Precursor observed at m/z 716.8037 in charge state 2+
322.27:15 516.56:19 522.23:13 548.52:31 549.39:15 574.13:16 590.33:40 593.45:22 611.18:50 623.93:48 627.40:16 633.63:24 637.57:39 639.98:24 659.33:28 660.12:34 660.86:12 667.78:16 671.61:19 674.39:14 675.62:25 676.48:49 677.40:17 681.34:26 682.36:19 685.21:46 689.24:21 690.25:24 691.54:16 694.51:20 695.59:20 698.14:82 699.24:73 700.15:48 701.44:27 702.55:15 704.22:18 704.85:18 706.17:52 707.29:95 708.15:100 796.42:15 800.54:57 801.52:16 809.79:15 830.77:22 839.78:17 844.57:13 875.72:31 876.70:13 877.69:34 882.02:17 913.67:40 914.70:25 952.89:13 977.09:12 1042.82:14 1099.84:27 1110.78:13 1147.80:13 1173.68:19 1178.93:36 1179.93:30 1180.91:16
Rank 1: ADM[Oxidation]GELYDM[Oxidation]DIK
Confidence: high
PTMs: oxidation on M3 and oxidation on M9
Elemental formula: C59H93N13O24S2
Calculated monoisotopic mass: 1431.5898 Da
Matched intensity: 24%
Backbone bonds with an ion: 7 of 11
Residues whose order the peaks leave open: A1-D2, D8-D10, I11-K12
Annotation: [(522.23, "y(8)++ or y(4)"), (623.93, "y(10)++"), (633.63, "b(6)"), (637.57, "y(5)"), (708.15, "prec-H2O++"), (796.42, "b(7)"), (800.54, "y(6)"), (801.52, "y(6) isotope"), (913.67, "y(7)"), (914.70, "y(7) isotope"), (1042.82, "y(8)"), (1099.84, "y(9)"), (1173.68, "b(10)")]

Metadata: The biological source of the sample is Selaginella moellendorffii. Sample details: run type: fraction series; material: green tissue; extract: native protein extract, size exclusion chromatography; fraction: SEC fraction 03. The proteins underwent trypsin digestion. Spectra from Orbitrap Fusion Lumos. MS2 resolution: low (0.5 m/z tolerance).